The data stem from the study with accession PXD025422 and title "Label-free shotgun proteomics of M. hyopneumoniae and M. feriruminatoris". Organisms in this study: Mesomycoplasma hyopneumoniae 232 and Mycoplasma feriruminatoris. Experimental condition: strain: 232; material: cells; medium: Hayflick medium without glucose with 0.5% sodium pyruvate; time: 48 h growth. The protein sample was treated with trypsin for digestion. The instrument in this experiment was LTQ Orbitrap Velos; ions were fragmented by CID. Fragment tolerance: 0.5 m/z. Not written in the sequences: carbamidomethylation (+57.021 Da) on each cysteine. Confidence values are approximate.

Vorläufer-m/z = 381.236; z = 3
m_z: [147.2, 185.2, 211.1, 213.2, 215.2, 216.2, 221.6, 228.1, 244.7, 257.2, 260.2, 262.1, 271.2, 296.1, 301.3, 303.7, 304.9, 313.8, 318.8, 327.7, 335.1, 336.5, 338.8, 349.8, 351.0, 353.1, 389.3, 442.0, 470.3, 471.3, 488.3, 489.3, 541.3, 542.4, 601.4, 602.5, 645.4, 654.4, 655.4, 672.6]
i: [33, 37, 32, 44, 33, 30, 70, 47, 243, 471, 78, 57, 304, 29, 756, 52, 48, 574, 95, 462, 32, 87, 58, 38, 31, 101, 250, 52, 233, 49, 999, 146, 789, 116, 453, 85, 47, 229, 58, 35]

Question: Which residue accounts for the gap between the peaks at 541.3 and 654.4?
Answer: The residue matching the gap of 113.1 is leucine or isoleucine (L/I), residue mass 113.1.

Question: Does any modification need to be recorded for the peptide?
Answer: No reportable modification.

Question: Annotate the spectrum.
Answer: 147.2 y1, 260.2 y2, 389.3 y3, 488.3 y4, 244.7 y4(2+), 601.4 y5, 301.3 y5(2+), 672.6 y6, 336.5 y6(2+), 228.1 b2, 470.3 b4, 541.3 b5, 271.2 b5(2+), 654.4 b6, 327.7 b6(2+), 442.0 b8(2+), 211.1 b2-NH3, 318.8 b6-H2O(2+), 489.3 y4 isotope, 542.4 b5 isotope, 602.5 y5 isotope

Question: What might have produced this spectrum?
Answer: ARELALVELK
Estimated probability: 99%

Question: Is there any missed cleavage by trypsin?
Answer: missed=1; after R2.

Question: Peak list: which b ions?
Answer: b2, b4, b5, b6 and b8.